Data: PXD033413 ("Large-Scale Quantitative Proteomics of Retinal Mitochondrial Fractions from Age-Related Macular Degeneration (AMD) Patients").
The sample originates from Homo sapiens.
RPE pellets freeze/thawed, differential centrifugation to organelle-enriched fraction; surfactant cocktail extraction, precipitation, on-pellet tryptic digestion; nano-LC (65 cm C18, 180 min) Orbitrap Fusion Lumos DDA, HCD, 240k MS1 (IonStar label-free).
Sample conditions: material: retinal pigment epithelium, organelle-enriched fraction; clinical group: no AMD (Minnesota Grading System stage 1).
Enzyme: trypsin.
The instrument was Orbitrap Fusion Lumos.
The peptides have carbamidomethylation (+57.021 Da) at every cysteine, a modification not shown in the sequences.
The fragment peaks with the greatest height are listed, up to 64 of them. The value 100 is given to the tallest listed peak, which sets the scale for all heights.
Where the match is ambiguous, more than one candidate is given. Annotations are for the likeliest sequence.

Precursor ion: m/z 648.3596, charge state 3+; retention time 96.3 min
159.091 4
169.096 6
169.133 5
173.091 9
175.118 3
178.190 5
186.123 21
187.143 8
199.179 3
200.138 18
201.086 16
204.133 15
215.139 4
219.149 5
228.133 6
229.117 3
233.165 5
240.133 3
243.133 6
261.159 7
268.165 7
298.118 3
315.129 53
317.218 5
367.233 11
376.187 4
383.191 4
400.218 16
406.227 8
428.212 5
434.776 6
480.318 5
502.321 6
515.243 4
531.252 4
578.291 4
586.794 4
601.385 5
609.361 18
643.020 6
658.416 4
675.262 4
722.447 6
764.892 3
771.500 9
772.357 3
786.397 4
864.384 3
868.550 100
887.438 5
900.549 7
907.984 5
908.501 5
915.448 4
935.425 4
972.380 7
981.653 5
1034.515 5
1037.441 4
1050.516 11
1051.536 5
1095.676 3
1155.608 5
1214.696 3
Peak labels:
204.133,y2+
317.218,y3+
658.416,y6+
771.500,y7+
900.549,y8+
907.984,y16++
186.123,b2+
786.397,b7+
915.448,b8+
586.794,b10++
169.096,b2-NH3+
578.291,b10-NH3++
Top candidate: KGELTQEEKELLEVIGK (very high)
Modifications: none | Monoisotopic mass: 1942.0623 Da | Precursor error: -2.7 ppm | Bonds covered: 9 of 16 | Species: Homo sapiens | Residues the ladder does not order: E3-E7, L12-V14, G16-K17
Probable second peptide in the scan: AENIPAVVIEIK, 2+, precursor 648.38. Ions: b2+ 201.086, b3+ 315.129, b4+ 428.212, y4+ 502.321, y8+ 868.550, y10+ 1095.676